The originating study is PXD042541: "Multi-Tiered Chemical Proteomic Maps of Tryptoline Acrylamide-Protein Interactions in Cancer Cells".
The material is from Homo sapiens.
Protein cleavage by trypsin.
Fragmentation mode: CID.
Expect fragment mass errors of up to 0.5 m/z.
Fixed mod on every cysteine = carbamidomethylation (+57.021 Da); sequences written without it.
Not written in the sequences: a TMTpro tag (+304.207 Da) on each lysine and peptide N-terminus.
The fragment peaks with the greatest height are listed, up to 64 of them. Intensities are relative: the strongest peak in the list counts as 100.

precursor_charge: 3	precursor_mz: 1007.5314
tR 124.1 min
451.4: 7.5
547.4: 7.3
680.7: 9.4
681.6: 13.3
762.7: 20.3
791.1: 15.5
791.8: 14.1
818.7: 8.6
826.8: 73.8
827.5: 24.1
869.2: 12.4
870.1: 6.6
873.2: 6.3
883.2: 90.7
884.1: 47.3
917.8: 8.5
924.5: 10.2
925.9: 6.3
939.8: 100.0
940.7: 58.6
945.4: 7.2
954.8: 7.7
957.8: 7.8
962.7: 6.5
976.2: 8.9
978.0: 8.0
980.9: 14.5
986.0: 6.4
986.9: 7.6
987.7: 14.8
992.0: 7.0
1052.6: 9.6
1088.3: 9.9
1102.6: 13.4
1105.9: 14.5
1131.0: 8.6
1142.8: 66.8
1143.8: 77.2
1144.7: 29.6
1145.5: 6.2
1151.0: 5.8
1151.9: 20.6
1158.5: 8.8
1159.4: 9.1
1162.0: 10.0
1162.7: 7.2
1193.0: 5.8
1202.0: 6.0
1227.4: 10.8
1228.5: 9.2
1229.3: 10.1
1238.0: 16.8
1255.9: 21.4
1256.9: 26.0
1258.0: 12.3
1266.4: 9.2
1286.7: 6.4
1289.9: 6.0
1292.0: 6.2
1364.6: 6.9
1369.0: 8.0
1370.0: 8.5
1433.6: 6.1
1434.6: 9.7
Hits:
1. HPDYDEEGLYGAILPQ[Deamidated]VVTAGTITR	low
Annotated peaks: b14 2+ = 939.8; b13 2+ = 883.2; y11 = 1143.8; b12 2+ = 826.8; b18-H2O 2+ = 1142.8; y11 13C = 1144.7; y12 = 1256.9; b18 2+ = 1151.9; b10 2+ = 762.7; b20 2+ = 1238.0; b11 2+ = 791.1; y19 2+ = 980.9; y12 13C = 1258.0; b16 2+ = 1052.6; b9 2+ = 680.7; b21 2+ = 1266.4; y8 = 818.7; y13 = 1370.0; y9 = 917.8; y5 = 547.4; b19 2+ = 1202.0